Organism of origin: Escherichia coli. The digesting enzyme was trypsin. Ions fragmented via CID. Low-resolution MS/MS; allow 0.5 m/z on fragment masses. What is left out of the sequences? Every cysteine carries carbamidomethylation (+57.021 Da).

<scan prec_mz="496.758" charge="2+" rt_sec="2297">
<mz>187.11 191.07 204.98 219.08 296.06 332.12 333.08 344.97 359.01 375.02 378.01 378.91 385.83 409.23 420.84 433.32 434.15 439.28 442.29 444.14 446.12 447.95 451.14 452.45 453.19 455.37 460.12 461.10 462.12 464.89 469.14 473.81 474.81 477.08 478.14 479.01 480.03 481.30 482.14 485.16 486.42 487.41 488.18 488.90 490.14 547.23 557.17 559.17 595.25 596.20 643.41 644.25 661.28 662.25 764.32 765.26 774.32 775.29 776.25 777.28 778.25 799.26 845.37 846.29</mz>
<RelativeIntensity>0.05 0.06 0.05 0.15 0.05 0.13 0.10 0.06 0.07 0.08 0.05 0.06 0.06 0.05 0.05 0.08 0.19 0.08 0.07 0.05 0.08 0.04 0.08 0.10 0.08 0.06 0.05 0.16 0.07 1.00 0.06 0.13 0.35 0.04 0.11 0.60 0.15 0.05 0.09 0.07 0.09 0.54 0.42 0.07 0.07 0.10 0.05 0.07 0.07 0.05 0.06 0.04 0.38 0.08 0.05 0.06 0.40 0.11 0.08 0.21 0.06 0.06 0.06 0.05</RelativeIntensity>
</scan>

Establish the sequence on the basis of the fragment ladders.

The precursor's neutral mass is 991.501 Da, given m/z 496.758 and charge 2+.

Take water plus a proton (19.018) as the start and read the y series from the C-terminus:
y 333.08: +314.06 = tentatively K/Q + W, order unknown
y 434.15: +101.07 = T
y 547.23: +113.08 = L/I
y 661.28: +114.05 = N
y 774.32: +113.04 = L/I
y 845.37: +71.05 = A
Interval from the last y ion to the full peptide (MH+): 147.14 = tentatively F, or M(+15.99)

From a start of one proton (1.007), the b ions read from the N-terminal end:
b2 219.08: +218.07 = tentatively A + F, or A + M(+15.99), or M + S, order unknown
b3 332.12: +113.04 = L/I
b4 446.12: +114.00 = N
b5 559.17: +113.05 = L/I

Putting the steps together: {147.14}ALNLT{314.06}. This is not a full sequence. L = Leu or Ile.

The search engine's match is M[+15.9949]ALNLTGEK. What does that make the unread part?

M[+15.9949] weighs 147.035, for the gap of 147.14.
GEK weighs 314.159, for the gap of 314.06.
Total: 991.501 Da calculated, 991.501 Da from the precursor.

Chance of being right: 99%
Marked peaks:
a2	191.07
b2	219.08
b3	332.12
y3	333.08
y4	434.15
b4	446.12
prec-H2O(2+)	487.41
y5	547.23
b5	559.17
y6	661.28
y6 isotope	662.25
y7	774.32
y7 isotope	775.29
y8	845.37